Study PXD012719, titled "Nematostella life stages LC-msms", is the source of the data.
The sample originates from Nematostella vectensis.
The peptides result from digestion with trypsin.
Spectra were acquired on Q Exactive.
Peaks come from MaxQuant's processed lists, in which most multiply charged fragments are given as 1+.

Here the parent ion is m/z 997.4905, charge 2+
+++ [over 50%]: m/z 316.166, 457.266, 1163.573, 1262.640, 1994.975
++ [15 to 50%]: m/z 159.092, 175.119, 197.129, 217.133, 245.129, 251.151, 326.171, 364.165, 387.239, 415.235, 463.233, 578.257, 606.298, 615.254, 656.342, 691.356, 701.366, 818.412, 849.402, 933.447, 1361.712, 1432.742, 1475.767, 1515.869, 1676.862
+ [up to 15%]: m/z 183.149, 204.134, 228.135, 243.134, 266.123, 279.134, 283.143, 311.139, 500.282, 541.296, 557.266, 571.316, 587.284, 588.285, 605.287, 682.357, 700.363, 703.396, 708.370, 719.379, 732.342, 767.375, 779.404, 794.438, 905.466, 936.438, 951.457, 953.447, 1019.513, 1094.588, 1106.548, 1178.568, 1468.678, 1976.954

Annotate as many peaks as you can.
mz,ion
204.134,y2
364.165,y3
463.233,y4
578.257,y5
691.356,y6
905.466,y8
1019.513,y9
1106.548,y10
1163.573,y11
1262.640,y12
1361.712,y13
1432.742,y14
1676.862,y16
732.342,b7
708.370,y14-NH3²⁺
615.254,b6-H2O
316.166,internal PFA
415.235,internal PFAV

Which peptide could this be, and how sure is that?
EGMPFAVVGSNTLIDVC[Carbamidomethyl]GK - 0.99